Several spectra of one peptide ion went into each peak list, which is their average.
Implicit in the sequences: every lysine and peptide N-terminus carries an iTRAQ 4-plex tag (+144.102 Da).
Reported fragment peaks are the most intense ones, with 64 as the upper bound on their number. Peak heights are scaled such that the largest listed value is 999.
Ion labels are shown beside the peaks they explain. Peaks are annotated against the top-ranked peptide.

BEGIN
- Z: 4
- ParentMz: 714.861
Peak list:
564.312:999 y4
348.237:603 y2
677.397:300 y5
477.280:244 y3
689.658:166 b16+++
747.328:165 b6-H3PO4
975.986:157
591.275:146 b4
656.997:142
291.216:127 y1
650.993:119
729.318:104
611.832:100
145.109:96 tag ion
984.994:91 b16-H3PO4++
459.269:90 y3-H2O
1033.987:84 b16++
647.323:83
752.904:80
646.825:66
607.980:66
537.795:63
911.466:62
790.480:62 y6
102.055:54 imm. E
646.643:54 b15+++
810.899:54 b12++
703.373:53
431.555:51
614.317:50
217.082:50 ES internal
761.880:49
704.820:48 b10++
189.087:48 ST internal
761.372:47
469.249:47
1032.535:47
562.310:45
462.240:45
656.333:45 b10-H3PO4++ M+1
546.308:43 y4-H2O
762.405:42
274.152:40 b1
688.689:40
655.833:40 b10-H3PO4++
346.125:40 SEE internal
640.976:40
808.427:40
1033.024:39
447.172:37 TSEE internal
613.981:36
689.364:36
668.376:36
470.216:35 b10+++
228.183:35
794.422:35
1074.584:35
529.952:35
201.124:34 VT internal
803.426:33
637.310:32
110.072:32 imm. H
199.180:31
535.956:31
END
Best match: ESTESS(ph)PGKHLVTSEELISEGK (prob. 0.80) or ESTES(ph)SPGKHLVTSEELISEGK (prob. 0.15)
The doubt is over which residue is modified.
Taxon: Mus musculus

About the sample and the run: The sample was obtained from Mus musculus. Fragmentation: HCD.